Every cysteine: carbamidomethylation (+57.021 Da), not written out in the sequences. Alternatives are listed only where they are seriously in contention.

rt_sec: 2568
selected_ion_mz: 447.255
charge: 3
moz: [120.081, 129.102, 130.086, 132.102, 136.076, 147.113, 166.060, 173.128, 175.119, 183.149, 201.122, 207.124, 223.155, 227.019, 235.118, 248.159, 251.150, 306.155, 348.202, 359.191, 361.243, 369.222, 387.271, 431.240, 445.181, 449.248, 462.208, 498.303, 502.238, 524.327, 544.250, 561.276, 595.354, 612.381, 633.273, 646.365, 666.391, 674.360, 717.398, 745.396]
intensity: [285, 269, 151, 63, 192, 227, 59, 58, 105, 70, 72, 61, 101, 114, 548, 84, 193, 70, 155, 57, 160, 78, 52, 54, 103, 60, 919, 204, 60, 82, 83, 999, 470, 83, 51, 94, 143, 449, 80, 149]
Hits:
1. (carb)-RFDVLAPHLTK (confidence 0.85)
Formula: C61H98N18O16 | Backbone bonds with an ion: 8 of 10 | Observed mass: 1338.743 Da | Stretches of unproven order: R1-D3
Fragment annotation:
561.276 b4+
462.208 b3+
235.118 PH internal
595.354 y5+
674.360 b5+
120.081 immonium F
129.102 y1-H2O+
147.113 y1+
498.303 y4+
251.150 HL internal
361.243 y3+
348.202 PHL internal
130.086 y1-NH3+
745.396 b6+
666.391 y6+
445.181 b3-NH3+
223.155 HL-CO internal
646.365 a5+
248.159 y2+
544.250 b4-NH3+
717.398 a6+
306.155 APH internal
207.124 PH-CO internal
449.248 PHLT internal

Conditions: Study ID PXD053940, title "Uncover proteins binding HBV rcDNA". Taxon: Homo sapiens. Recorded for this sample: strain: HepG2-NTCP-K7; material: cell extract; time: 5 min; extract: streptavidin bead pull-down, urea elution. enzyme=trypsin. Acquisition details: instrument Orbitrap Exploris 480, fragmentation HCD.